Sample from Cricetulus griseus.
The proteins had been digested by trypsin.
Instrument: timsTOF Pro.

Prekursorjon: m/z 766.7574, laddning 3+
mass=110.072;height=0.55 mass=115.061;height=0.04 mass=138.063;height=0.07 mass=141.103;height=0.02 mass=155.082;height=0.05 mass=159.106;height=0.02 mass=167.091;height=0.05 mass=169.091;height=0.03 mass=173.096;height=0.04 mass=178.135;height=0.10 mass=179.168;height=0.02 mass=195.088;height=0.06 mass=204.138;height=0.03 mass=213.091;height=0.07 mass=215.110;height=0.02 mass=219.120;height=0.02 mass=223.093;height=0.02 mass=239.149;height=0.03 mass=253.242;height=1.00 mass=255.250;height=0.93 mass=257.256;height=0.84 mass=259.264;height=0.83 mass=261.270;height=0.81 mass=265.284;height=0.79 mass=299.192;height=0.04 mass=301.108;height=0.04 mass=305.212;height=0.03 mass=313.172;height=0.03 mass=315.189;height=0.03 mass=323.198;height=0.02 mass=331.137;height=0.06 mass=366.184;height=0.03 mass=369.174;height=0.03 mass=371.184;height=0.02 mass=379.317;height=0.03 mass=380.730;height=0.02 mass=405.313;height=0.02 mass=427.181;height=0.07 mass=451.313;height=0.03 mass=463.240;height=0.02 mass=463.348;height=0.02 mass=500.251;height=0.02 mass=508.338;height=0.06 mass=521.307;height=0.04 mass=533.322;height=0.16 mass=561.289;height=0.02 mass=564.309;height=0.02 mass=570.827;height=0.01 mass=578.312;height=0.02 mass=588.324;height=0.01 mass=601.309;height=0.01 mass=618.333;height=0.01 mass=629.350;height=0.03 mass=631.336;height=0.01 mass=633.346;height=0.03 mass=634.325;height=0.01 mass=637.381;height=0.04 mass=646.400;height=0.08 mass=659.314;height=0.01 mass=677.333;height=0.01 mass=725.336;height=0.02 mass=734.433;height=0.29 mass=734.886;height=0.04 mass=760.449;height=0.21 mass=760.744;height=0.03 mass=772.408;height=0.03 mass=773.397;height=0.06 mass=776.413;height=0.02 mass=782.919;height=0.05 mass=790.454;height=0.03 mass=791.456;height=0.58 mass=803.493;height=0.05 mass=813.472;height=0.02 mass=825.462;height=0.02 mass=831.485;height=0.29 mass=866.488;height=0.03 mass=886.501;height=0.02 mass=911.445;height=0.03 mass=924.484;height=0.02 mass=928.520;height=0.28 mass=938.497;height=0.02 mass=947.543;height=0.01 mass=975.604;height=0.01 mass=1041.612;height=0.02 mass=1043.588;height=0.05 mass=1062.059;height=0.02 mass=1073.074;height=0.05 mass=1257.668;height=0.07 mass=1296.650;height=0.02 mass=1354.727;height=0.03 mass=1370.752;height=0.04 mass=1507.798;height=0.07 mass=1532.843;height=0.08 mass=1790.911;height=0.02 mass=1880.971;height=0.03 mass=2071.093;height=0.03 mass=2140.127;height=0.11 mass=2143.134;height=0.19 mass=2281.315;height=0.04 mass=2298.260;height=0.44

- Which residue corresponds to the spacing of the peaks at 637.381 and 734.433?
  Subtraction gives 97.052, which matches the residue mass of proline (P) (97.053).

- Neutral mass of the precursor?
  2297.250 Da, which is the difference m/z − 1.00728 multiplied by 3.

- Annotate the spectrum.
  451.313 = y1 +K(tmtpro); 508.338 = y2 +G; 637.381 = y3 +E; 734.433 = y4 +P; 791.456 = y5 +G; 928.520 = y6 +H; 1041.612 = y7 +I; 521.307 = y7(2+); 1880.971 = y15; 533.322 = b2 +(tmtpro)-LD; 646.400 = b3 +I; 760.449 = b4 +N; 831.485 = b5 +A; 1043.588 = b7 +PD; 1257.668 = b9 +VD; 1370.752 = b10 +I; 1507.798 = b11 +H; 782.919 = b12(2+) +G; 1790.911 = b14 +PE; 924.484 = b15(2+) +G; 813.472 = b5-18; 803.493 = a5; 760.744 = precursor-18(3+); 2298.260 = precursor; 427.181 = internal PDVD; 110.072 = imm(H); 305.212 = cleaved tag

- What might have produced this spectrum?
  (tmtpro)-LDINAPDVDIHGPEGK(tmtpro) (confidence 99%)

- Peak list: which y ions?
  y1, y2, y3, y4, y5, y6, y7 and y15.

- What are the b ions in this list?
  b2, b3, b4, b5, b7, b9, b10, b11, b12, b14 and b15.

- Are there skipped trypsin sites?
  None were missed.

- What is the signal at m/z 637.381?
  The ion observed at m/z 637.381 is y3. It represents the last 3 residues (EGK), charge 1+.